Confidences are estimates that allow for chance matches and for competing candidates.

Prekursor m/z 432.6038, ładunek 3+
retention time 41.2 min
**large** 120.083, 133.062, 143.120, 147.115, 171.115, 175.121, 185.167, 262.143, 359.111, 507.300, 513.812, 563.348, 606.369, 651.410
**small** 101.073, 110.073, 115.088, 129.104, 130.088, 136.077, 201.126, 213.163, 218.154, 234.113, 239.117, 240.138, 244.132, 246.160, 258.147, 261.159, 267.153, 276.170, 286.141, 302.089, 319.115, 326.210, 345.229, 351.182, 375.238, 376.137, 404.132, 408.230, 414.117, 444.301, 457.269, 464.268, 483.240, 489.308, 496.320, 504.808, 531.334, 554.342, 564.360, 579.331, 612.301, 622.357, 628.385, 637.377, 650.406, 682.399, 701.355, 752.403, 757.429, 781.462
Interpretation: GIVLREPSVVAR (prob. 0.99)
Mods: none
Monoisotopic mass: 1294.7721 Da
Mass error: +13.4 ppm
Intensity explained: 52%
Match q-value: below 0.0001
Fragment annotation:
563.348 y10++
143.120 a2
513.812 y9++
185.167 internal IV-CO
171.115 b2
175.121 y1
213.163 internal IV
345.229 y3
457.269 y8++
628.385 y6
650.406 b6-H2O
554.342 y10-H2O++
444.301 y4
246.160 y2
757.429 y7
504.808 y9-H2O++
531.334 y5

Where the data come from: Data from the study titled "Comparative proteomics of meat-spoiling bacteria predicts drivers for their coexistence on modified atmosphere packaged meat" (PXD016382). Sample details: material: bacterial cells; medium: meat simulation medium; time: exponential growth phase. The protease here was trypsin. Which instrument and fragmentation? Q Exactive HF-X and HCD.